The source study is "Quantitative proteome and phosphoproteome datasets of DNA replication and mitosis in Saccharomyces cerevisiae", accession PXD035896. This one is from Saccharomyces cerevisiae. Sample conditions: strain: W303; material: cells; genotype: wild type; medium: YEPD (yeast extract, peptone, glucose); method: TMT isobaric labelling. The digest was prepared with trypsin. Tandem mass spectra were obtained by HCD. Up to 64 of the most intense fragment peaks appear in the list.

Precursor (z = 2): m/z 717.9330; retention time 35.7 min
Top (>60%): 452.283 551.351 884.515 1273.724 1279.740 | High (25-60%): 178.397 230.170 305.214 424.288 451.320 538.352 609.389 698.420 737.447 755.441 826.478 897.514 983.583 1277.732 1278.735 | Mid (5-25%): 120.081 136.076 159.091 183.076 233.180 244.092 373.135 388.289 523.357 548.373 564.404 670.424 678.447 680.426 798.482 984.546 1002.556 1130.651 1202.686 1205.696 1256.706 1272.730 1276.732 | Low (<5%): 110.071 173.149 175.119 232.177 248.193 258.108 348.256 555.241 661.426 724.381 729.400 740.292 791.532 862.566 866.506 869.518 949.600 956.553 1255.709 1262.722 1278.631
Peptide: [TMTpro]-FVFGAASK[TMTpro] (very strong)
Modified residues: a TMTpro tag on the N-terminus and a TMTpro tag on K8 | Chemical formula: C56[13C]14H109N11[15N]4O16 | Precursor mass error: -0.9 ppm | Matched intensity: 56% | Cleavages seen: 7 of 7 | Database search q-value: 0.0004 | Protein: Ran-specific GTPase-activating protein 2 (YRB2, P40517) | Position in protein: 98-105 | Precursor neutral mass: 1433.851 Da | Order taken from the database: none
Identified fragments:
immonium F 120.081
whole tag 305.214
a1 424.288
y1 451.320
b1 452.283
a2 523.357
y2 538.352
b2 551.351
y3 609.389
a3 670.424
y4 680.426
b3 698.420
y5 737.447
b4 755.441
a5 798.482
b5 826.478
y6-H2O 866.506
a6 869.518
y6 884.515
b6 897.514
a7 956.553
y7 983.583
b7 984.546